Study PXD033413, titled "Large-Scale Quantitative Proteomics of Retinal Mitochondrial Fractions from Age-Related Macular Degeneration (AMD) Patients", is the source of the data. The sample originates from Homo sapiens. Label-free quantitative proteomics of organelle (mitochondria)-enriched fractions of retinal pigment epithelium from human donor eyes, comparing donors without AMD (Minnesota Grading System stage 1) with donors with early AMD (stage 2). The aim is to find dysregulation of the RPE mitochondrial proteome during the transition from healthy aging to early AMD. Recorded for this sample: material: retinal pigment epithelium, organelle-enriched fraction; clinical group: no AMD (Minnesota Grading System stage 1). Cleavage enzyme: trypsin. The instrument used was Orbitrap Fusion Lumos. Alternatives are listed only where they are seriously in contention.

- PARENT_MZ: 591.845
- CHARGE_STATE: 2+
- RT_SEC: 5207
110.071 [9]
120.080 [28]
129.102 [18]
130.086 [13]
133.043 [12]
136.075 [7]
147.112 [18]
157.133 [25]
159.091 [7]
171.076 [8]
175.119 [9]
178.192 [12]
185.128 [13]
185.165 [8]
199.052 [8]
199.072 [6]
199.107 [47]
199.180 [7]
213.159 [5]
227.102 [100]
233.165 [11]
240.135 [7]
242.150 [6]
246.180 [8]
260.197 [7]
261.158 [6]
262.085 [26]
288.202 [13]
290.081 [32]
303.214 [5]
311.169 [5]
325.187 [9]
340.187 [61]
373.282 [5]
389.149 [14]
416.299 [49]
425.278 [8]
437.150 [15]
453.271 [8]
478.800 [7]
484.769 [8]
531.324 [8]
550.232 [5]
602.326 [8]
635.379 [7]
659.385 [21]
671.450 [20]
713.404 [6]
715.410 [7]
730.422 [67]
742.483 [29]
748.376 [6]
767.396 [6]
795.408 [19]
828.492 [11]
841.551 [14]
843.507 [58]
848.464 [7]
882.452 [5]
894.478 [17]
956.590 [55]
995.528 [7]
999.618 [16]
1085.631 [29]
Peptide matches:
#1 PELKLDPSRK	0.65
#2 EPLKLDPSRK	0.10
These differ by one swap of neighbours.
Peaks accounted for, assuming the first:
129.102,y1-H2O
130.086,y1-NH3
147.112,y1
199.107,a2
227.102,b2
303.214,y2
340.187,b3
478.800,y8²⁺
602.326,y5
715.410,y6
843.507,y7
956.590,y8
1085.631,y9